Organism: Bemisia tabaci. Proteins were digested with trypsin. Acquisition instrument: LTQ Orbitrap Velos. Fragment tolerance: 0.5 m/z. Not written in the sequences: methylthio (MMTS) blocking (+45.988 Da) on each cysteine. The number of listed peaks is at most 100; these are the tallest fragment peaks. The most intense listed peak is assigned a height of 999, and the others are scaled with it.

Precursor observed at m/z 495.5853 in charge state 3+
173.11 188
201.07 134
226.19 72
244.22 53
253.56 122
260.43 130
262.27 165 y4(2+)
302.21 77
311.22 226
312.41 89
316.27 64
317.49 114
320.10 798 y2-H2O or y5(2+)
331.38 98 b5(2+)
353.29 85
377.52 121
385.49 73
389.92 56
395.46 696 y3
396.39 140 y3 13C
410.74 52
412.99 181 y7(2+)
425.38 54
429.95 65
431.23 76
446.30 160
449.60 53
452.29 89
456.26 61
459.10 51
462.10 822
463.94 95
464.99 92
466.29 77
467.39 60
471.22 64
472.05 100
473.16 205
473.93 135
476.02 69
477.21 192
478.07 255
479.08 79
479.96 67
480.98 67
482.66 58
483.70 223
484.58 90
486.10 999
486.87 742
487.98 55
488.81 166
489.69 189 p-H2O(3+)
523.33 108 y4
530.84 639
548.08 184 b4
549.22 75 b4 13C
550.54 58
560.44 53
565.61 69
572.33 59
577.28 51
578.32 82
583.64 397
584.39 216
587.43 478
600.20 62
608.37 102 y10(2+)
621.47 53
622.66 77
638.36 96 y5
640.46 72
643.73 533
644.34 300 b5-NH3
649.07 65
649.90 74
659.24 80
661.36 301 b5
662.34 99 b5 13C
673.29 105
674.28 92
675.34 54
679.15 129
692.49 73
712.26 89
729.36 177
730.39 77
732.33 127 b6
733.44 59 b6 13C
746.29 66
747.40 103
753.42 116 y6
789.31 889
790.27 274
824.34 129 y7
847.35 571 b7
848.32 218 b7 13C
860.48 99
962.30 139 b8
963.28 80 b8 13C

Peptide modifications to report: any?
None.

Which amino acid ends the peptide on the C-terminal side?
Residue: arginine (R).

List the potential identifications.
* LRDYIADDKGYR (prob. 0.98)

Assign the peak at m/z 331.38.
The peak at m/z 331.38 is assigned to b5(2+), which represents the first 5 residues (LRDYI), charge 2+.

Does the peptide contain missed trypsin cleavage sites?
It contains 2, located after R2 and K9.

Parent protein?
Cuticular protein (BEMITA_LOCUS6319, A0A9P0G1X6), residues 89 to 100.